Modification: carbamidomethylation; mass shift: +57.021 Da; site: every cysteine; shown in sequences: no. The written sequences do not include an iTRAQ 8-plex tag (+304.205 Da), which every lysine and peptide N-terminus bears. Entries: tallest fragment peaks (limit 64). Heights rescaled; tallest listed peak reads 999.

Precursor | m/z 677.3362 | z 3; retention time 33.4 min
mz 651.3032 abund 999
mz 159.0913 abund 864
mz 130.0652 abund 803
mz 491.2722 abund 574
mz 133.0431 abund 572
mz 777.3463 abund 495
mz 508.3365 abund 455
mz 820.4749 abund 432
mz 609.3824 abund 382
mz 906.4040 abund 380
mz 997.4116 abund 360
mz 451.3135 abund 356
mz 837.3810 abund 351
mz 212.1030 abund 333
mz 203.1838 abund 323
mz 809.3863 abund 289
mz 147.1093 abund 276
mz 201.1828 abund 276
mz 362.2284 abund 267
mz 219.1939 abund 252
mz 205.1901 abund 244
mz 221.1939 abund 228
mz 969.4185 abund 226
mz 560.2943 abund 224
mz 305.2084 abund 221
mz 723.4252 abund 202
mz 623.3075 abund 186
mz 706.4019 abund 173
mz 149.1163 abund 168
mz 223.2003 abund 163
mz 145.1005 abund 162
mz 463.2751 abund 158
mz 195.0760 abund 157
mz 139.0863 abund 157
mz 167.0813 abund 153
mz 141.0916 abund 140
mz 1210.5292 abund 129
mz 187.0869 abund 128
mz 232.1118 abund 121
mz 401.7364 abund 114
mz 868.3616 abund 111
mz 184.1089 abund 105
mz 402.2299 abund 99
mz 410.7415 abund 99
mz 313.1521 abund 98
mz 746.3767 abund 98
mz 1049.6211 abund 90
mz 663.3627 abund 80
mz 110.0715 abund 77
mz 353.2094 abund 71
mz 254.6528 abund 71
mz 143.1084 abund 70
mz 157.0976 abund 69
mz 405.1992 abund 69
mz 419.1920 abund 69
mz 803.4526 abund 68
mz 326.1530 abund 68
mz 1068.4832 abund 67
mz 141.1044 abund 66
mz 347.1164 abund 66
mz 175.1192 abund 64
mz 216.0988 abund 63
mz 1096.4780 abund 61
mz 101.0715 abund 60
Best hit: GECWCVNPNTGK [almost certain]
Molecular formula: C72[13C]14H136N24[15N]2O26S2
Calculated mass: 2028.9971 Da
Matched intensity: 57%
Backbone bonds with an ion: 11 of 11
Observed mass: 2028.987 Da
Residues whose order the peaks leave open: none
Peak labels:
C(cam) immonium	133.04
W immonium	159.09
internal-NP	212.10
tag ion	305.21
internal-CW	347.12
y(4)-H2O++	353.21
b(1)	362.23
y(5)-H2O++	401.74
y(5)-NH3++	402.23
y(5)++	410.74
y(1)	451.31
a(2)	463.28
b(2)	491.27
y(2)	508.34
y(3)	609.38
a(3)	623.31
b(3)	651.30
y(4)-NH3	706.40
y(4)	723.43
y(5)-NH3	803.45
a(4)	809.39
y(5)	820.47
b(4)	837.38
a(5)	969.42
b(5)	997.41
a(6)	1068.48
b(6)	1096.48
b(7)	1210.53

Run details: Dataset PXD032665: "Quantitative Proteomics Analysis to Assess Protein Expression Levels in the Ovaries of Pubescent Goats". The analysed material came from Capra hircus. The sample: strain: Anhui white goat; material: ovary; itraq mix: prepubertal and pubertal ovaries. Cleaved with trypsin. Note that the instrument was Q Exactive HF.